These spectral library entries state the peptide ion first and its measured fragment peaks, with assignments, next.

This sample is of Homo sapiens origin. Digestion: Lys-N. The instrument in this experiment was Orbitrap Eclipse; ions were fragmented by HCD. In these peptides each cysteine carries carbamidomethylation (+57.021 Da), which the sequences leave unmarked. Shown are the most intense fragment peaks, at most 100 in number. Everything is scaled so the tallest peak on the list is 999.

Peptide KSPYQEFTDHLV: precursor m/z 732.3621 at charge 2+
120.081 = 206 (imm. F); 129.030 = 79; 129.102 = 999; 136.076 = 283 (imm. Y); 156.077 = 338
195.112 = 107; 216.134 = 128 (b2); 229.030 = 396; 233.127 = 120 (int(PY-CO)); 261.125 = 156 (int(PY))
269.160 = 117; 292.133 = 104; 325.224 = 91; 368.226 = 94 (y3); 401.808 = 84
495.719 = 113; 509.716 = 196; 510.225 = 92; 566.252 = 138; 603.286 = 325
617.278 = 448 (b10 2+); 624.800 = 296 (y10 2+); 668.812 = 94; 673.832 = 116 (b11 2+); 723.366 = 135 (p-H2O 2+)
724.363 = 151; 764.135 = 110; 860.415 = 135 (y7); 869.438 = 144; 881.373 = 165
971.444 = 103 (y8-NH3); 981.464 = 105 (b8); 988.466 = 162 (y8); 1012.491 = 111; 1018.430 = 158
1096.493 = 420 (b9); 1131.502 = 107; 1132.512 = 154; 1151.552 = 121 (y9); 1233.560 = 125 (b10)
1248.583 = 292 (y10); 1335.612 = 174 (y11)
Posterior probability: 99%

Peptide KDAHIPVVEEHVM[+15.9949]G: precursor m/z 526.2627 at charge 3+
120.080 = 150; 129.102 = 999; 130.050 = 166; 133.042 = 131; 136.076 = 285
139.989 = 75; 141.102 = 156; 147.076 = 115; 159.076 = 104 (y2-CH4SO); 169.134 = 297
173.127 = 88; 197.129 = 171; 209.105 = 83; 223.074 = 104 (y2); 229.017 = 107
230.096 = 157; 239.151 = 103; 240.134 = 202; 241.079 = 73; 241.129 = 70
258.147 = 67; 261.973 = 309; 268.086 = 75; 322.187 = 89; 324.131 = 92
331.683 = 85 (b6 2+); 352.124 = 69; 373.218 = 391; 424.225 = 94; 435.200 = 128 (b4-NH3)
443.570 = 236; 452.225 = 557 (b4); 452.899 = 93; 459.202 = 95 (y4); 471.760 = 98
482.249 = 91; 486.304 = 455; 495.217 = 100; 495.918 = 212; 496.240 = 92
501.596 = 160; 506.742 = 211 (y9 2+); 515.289 = 80; 520.288 = 102; 532.927 = 336
533.285 = 84; 537.316 = 200 (a5); 538.606 = 131; 538.947 = 155; 551.277 = 112 (b10-NH3 2+)
562.317 = 101; 565.307 = 561 (b5); 566.300 = 203; 569.253 = 114; 573.336 = 306
586.795 = 90; 594.285 = 140; 612.343 = 167; 622.309 = 272; 622.799 = 93 (y11-H2O 2+)
626.317 = 147; 630.356 = 715; 642.313 = 115; 644.337 = 88; 653.287 = 82 (y6-CH4SO)
656.357 = 128; 669.838 = 103; 674.298 = 94; 677.826 = 215; 678.850 = 301
691.344 = 123; 715.381 = 75; 717.278 = 116 (y6); 734.367 = 159; 741.386 = 283
743.376 = 256; 752.364 = 97; 759.405 = 387; 790.412 = 129; 794.403 = 126
798.406 = 117; 798.891 = 116; 807.401 = 540; 816.351 = 434 (y7); 901.432 = 102
915.428 = 130 (y8); 948.484 = 89; 973.448 = 112; 1012.476 = 180 (y9)
Posterior probability: 99%

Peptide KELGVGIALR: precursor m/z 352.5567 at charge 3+
129.102 = 76; 141.103 = 63; 143.118 = 213; 157.133 = 91; 163.771 = 39
175.118 = 226 (y1); 192.866 = 41; 204.978 = 38; 211.926 = 59; 228.541 = 37
228.929 = 117; 229.034 = 146; 240.135 = 47 (b2-H2O); 245.930 = 54; 246.937 = 54
258.144 = 54 (b2); 273.925 = 999; 288.203 = 140 (y2); 291.937 = 122; 315.165 = 159
323.946 = 115; 359.239 = 913 (y3); 428.250 = 211 (b4); 472.322 = 65 (y4); 529.346 = 270 (y5)
556.345 = 42 (a6); 566.326 = 90 (b6-H2O); 584.338 = 221 (b6); 1071.034 = 51
Posterior probability: 99%

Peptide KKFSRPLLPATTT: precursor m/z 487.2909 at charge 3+
120.065 = 700 (y1); 120.081 = 197 (imm. F); 129.102 = 999 (b2 2+); 136.076 = 149; 141.102 = 124
165.422 = 95; 185.092 = 316; 195.777 = 78; 203.102 = 191 (y2-H2O); 221.112 = 204 (y2)
229.013 = 111; 229.043 = 215; 240.184 = 84; 252.135 = 141; 281.477 = 81
286.138 = 139; 409.773 = 104; 429.274 = 95 (b7 2+); 475.286 = 207; 477.312 = 90
534.339 = 215 (b9 2+); 555.871 = 117; 569.857 = 408 (b10 2+); 575.309 = 93; 584.356 = 87
597.867 = 117; 605.368 = 109; 606.878 = 130; 611.376 = 426 (b11-H2O 2+); 620.384 = 268 (b11 2+)
652.909 = 99; 664.347 = 107; 842.522 = 91; 846.487 = 266; 882.514 = 152
965.555 = 130; 970.617 = 385 (b8); 983.585 = 105; 1010.610 = 106; 1111.649 = 105
Posterior probability: 99%